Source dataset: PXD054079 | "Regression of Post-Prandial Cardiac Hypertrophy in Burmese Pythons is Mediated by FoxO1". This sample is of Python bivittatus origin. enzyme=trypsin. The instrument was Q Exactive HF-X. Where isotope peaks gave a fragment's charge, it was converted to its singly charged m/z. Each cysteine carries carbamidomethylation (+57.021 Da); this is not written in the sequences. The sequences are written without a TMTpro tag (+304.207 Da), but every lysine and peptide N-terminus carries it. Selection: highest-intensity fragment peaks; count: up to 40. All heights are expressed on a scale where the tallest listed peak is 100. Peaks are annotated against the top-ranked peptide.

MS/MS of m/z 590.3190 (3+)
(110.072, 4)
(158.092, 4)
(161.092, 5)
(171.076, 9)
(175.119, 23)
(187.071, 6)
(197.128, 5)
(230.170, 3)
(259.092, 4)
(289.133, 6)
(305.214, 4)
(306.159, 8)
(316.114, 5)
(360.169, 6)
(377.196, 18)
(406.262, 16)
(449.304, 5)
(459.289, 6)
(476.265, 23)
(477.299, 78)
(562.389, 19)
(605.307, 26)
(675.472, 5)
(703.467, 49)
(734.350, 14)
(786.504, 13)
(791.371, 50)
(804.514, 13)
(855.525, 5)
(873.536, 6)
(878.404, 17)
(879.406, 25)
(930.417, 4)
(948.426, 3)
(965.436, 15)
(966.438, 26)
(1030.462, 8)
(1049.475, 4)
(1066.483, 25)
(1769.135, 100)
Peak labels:
mz,ion
158.092,y1-NH3
175.119,y1
187.071,GE internal
259.092,EE internal
289.133,y2-NH3
305.214,whole tag
306.159,y2
316.114,GEE internal
360.169,y3-NH3
377.196,y3
406.262,b1
449.304,a2
459.289,b2-H2O
476.265,y4
477.299,b2
562.389,a3
605.307,y5
675.472,a4
703.467,b4
734.350,y6
786.504,b5-H2O
791.371,y7
804.514,b5
873.536,b6-H2O
878.404,y8
965.436,y9
1066.483,y10
Candidate: TALLTSSGEEVAMR
Confidence in the match: 99%
PTMs: only the fixed ones
Molecular formula: C68[13C]7H130N18[15N]2O26S
Calculated mass: 1767.9361 Da
Cleavages seen: 12 of 13
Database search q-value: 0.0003
Order not shown by the fragments: none